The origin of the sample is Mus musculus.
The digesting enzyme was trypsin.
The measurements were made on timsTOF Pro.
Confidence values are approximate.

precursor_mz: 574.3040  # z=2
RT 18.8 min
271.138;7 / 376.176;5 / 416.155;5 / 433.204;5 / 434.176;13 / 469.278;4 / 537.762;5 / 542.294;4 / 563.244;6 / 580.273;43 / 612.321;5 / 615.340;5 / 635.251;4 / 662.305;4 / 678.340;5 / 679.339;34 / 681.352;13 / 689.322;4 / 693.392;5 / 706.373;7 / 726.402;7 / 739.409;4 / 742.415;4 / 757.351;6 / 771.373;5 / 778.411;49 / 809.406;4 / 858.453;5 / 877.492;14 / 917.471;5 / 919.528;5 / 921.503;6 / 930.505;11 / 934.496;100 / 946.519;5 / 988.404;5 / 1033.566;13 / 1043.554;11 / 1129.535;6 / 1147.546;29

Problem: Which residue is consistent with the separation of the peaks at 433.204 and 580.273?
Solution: The gap amounts to 147.069; the matching residue is phenylalanine (F) at residue mass 147.068.

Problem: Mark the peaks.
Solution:
y3+: 376.176
y4+: 433.204
y5+: 580.273
y6+: 679.339
y7+: 778.411
y8+: 877.492
y9+: 934.496
y10+: 1033.566
b3+: 271.138
b5+: 469.278
y5-NH3+: 563.244
y6-NH3+: 662.305
y9-NH3+: 917.471

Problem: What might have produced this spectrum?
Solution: NVGVVVFGNDK
Match confidence: 99%
Not ruled out: none close